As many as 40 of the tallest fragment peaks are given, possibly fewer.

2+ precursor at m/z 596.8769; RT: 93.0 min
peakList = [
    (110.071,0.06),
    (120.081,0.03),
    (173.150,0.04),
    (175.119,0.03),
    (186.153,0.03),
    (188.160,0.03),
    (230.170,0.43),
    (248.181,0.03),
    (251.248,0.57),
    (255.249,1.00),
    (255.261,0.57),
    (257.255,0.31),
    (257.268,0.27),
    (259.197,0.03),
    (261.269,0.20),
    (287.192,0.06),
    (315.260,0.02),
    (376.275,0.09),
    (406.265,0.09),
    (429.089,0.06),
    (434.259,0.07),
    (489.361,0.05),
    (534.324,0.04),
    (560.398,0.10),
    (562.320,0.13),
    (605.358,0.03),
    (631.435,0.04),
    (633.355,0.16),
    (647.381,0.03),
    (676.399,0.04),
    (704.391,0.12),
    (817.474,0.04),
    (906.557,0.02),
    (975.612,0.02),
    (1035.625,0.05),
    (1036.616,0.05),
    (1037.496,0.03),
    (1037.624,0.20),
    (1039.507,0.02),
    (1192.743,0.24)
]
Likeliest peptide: [TMT6plex]-GFQAALK[TMT6plex], probability 0.99
Calculated monoisotopic mass: 1191.7381 Da; Matched intensity: 33%; Backbone bonds with an ion: 6 of 6; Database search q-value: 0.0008; Source protein: hydroxymethylglutaryl-CoA lyase (A0A3Q2CNW6); Protein positions: 126-132; Measured neutral mass: 1191.739 Da
Interpreted peaks:
376.275: y1
489.361: y2
560.398: y3
631.435: y4
906.557: y6
287.192: b1
434.259: b2
562.320: b3
633.355: b4
704.391: b5
817.474: b6
259.197: a1
406.265: a2
534.324: a3
605.358: a4
676.399: a5
1192.743: prec
120.081: imm(F)
230.170: cleaved tag

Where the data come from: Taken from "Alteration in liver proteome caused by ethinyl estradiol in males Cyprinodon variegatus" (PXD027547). The material is from Cyprinodon variegatus. Proteins were cut into peptides with trypsin. Instrument for these spectra: LTQ Orbitrap Elite.